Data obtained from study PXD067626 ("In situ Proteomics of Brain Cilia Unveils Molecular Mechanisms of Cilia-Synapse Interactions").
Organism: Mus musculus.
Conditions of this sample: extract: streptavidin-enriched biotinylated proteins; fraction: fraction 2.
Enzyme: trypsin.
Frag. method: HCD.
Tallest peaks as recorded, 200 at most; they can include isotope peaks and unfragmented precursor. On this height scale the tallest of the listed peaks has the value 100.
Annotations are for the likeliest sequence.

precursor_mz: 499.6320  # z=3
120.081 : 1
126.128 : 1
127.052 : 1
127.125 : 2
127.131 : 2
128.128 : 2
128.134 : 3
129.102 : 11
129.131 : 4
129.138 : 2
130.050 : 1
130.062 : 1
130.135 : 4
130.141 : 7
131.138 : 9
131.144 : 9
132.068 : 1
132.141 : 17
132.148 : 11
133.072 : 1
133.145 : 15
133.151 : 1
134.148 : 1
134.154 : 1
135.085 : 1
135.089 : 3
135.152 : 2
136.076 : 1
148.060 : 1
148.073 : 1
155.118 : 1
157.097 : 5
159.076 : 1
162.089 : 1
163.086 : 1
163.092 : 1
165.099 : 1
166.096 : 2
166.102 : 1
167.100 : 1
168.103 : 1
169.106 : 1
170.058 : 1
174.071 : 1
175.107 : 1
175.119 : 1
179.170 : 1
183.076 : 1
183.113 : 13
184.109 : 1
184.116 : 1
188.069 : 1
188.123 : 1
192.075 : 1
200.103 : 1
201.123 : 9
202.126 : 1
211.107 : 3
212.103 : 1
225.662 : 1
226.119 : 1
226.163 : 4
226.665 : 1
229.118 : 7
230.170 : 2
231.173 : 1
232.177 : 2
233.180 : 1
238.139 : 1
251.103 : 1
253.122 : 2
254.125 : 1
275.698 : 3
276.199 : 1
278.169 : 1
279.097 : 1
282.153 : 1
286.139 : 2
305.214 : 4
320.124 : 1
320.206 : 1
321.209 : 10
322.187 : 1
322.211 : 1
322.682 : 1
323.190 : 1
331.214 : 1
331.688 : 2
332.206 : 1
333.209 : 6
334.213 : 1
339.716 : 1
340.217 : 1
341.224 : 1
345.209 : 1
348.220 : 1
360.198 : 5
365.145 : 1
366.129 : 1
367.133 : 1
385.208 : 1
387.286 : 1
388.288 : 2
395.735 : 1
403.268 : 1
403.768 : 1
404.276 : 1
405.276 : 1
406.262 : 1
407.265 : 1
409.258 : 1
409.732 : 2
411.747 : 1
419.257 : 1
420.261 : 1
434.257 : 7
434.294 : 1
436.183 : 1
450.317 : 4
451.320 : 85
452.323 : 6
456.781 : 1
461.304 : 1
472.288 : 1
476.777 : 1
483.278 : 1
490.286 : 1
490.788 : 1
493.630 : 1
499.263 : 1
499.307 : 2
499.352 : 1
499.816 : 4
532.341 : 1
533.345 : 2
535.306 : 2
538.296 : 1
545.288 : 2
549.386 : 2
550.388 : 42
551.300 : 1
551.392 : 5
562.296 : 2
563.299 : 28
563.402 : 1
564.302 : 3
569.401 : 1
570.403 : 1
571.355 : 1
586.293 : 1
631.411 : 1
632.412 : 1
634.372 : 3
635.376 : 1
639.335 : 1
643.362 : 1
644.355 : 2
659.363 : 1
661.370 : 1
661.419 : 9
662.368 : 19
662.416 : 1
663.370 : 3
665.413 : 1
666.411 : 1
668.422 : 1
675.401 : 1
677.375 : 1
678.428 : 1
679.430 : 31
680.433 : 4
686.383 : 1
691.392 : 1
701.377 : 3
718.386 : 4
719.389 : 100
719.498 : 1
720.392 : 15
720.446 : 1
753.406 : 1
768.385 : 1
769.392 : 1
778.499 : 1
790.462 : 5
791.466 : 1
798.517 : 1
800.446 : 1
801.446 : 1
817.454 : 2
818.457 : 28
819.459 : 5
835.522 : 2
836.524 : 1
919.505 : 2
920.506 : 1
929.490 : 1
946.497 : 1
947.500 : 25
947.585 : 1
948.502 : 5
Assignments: 451.320 is y1, 226.163 is y1^2, 550.388 is y2, 275.698 is y2^2, 679.430 is y3, 340.217 is y3^2, 778.499 is y4, 835.522 is y5, 434.257 is b1, 563.299 is b2, 662.368 is b3, 719.389 is b4, 818.457 is b5, 947.500 is b6, 434.294 is y1-NH3, 661.419 is y3-H2O, 331.214 is y3-H2O^2, 409.258 is y5-H2O^2, 545.288 is b2-H2O, 644.355 is b3-H2O, 701.377 is b4-H2O, 800.446 is b5-H2O, 929.490 is b6-H2O, 406.262 is a1, 535.306 is a2, 634.372 is a3, 691.392 is a4, 790.462 is a5, 919.505 is a6, 493.630 is prec-H2O^3, 129.102 is int. VG-CO, 157.097 is int. VG, 201.123 is int. EV-CO, 211.107 is int. EV-H2O, 229.118 is int. EV, 286.139 is int. EVG, 385.208 is int. EVGV, 305.214 is tag ion, 126.128 is reporter ion, 127.125 is reporter ion, 127.131 is reporter ion, 128.128 is reporter ion, 128.134 is reporter ion, 129.131 is reporter ion, 129.138 is reporter ion, 130.135 is reporter ion, 130.141 is reporter ion, 131.138 is reporter ion, 131.144 is reporter ion, 132.141 is reporter ion, 132.148 is reporter ion, 133.145 is reporter ion, 133.151 is reporter ion, 134.148 is reporter ion, 134.154 is reporter ion, 135.152 is reporter ion, 202.126 is int. EV-CO isotope, 226.665 is y1^2 isotope, 276.199 is y2^2 isotope, 452.323 is y1 isotope, 551.392 is y2 isotope, 564.302 is b2 isotope, 635.376 is a3 isotope, 663.370 is b3 isotope, 680.433 is y3 isotope, 720.392 is b4 isotope, 791.466 is a5 isotope, 801.446 is b5-H2O isotope, 819.459 is b5 isotope, 836.524 is y5 isotope, 920.506 is a6 isotope, 948.502 is b6 isotope
Peptide call: (+304.21)-EEVGVEVK(+304.21) (almost certain)
Modifications: a TMTpro tag on the N-terminus and a TMTpro tag on K8
Formula: C54[13C]14H115N11[15N]4O21
Calculated monoisotopic mass: 1495.8743 Da
Precursor error: -0.1 ppm
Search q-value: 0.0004
Protein match: F-box only protein 21 (Fbxo21, Q8VDH1)
Position in protein: 484-491
Species: Mus musculus
Neutral mass: 1495.874 Da
Residues the ladder does not order: none